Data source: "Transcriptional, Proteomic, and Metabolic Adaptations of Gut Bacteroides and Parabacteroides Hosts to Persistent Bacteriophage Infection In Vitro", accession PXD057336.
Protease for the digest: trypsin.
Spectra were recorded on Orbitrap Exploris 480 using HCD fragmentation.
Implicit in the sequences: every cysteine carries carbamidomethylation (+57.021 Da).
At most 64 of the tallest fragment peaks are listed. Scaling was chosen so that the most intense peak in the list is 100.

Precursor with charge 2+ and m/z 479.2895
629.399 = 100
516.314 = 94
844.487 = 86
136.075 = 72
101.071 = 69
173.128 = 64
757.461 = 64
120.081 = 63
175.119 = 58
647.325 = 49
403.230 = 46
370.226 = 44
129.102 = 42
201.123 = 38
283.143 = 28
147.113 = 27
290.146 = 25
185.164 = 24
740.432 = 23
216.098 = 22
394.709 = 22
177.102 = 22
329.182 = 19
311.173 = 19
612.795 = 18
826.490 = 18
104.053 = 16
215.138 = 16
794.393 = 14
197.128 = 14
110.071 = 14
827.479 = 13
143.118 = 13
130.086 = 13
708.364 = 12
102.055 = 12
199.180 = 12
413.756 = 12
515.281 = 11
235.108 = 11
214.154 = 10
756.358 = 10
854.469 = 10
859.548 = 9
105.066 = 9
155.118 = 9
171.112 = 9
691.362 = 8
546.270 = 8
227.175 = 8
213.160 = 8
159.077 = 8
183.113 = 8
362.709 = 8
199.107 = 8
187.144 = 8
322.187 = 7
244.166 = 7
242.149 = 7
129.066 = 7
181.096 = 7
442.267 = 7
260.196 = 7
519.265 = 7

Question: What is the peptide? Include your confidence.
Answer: LSQLLIDR
P(correct): 99%

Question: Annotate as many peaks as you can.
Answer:
175.119 → y1
290.146 → y2
403.230 → y3
516.314 → y4
629.399 → y5
757.461 → y6
844.487 → y7
201.123 → b2
329.182 → b3
442.267 → b4
740.432 → y6-17
370.226 → y6-18^2
183.113 → b2-18
311.173 → b3-18
173.128 → a2
199.180 → internal LL-28
214.154 → internal QL-28
216.098 → internal SQ
227.175 → internal LL
242.149 → internal QL
101.071 → imm(Q)